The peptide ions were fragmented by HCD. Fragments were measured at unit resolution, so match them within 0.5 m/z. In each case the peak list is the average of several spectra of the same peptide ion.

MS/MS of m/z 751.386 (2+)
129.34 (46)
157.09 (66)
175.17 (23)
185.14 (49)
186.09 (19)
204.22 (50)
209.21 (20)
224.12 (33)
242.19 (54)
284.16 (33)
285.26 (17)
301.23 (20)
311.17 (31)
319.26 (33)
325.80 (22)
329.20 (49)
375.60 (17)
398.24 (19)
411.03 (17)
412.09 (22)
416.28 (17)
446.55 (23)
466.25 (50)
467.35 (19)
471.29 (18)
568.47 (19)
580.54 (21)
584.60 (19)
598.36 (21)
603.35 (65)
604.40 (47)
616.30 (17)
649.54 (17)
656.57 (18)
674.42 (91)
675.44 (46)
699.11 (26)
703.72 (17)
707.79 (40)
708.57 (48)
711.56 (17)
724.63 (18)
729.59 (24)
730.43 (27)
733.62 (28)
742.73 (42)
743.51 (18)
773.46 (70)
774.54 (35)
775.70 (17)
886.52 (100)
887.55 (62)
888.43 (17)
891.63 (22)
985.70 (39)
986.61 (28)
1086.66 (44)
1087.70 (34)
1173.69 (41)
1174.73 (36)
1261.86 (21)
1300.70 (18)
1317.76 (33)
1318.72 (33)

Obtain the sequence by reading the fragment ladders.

The precursor ion at m/z 751.386 carries charge 2+, so its neutral mass is 1500.757 Da.

For the y series, read from the C-terminus and start from water plus a proton (19.018):
y2 204.22: +185.20 = a gap, perhaps A + N, or G + K/Q
y3 319.26: +115.04 = D
y4 466.25: +146.99 = F
y5 603.35: +137.10 = H
y6 674.42: +71.07 = A
y7 773.46: +99.04 = V
y8 886.52: +113.06 = L/I
y9 985.70: +99.18 = V
y10 1086.66: +100.96 = T
y11 1173.69: +87.03 = S
y13 1317.76: +144.07 = a gap, perhaps G + S
Remainder from the last y ion to MH+: 184.00 = a gap, perhaps A + L/I, or P + S

b series, N-terminal residue first, counted from a proton (1.007):
b2 185.14: +184.13 = a gap, perhaps A + L/I, or P + S
b3 242.19: +57.05 = G
b4 329.20: +87.01 = S
b5 416.28: +87.08 = S
b7 616.30: +200.02 = a gap, perhaps A + E, or C + P, or L/I + S, or T + V

What the steps support is [gap 184.13]GSSTVLVAHFD[gap 185.20]; they leave the rest open. Read L as L or I.

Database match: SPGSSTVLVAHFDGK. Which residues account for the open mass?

184.13 Da is SP, whose residues add up to 184.085.
185.20 Da is GK, whose residues add up to 185.116.
The peptide's calculated mass is 1500.757 Da.

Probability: 99%
Fragment assignments: 204.22 -> y2 | 319.26 -> y3 | 466.25 -> y4 | 603.35 -> y5 | 674.42 -> y6 | 773.46 -> y7 | 886.52 -> y8 | 985.70 -> y9 | 1086.66 -> y10 | 1173.69 -> y11 | 1317.76 -> y13 | 707.79 -> y14^2 | 185.14 -> b2 | 242.19 -> b3 | 329.20 -> b4 | 416.28 -> b5 | 616.30 -> b7 | 1300.70 -> y13-NH3 | 699.11 -> y14-H2O^2 | 224.12 -> b3-H2O | 311.17 -> b4-H2O | 398.24 -> b5-H2O | 598.36 -> b7-H2O | 157.09 -> a2 | 301.23 -> a4 or y3-H2O | 742.73 -> prec-H2O^2 | 467.35 -> y4 isotope | 675.44 -> y6 isotope | 774.54 -> y7 isotope | 887.55 -> y8 isotope | 986.61 -> y9 isotope | 1087.70 -> y10 isotope | 1174.73 -> y11 isotope | 1318.72 -> y13 isotope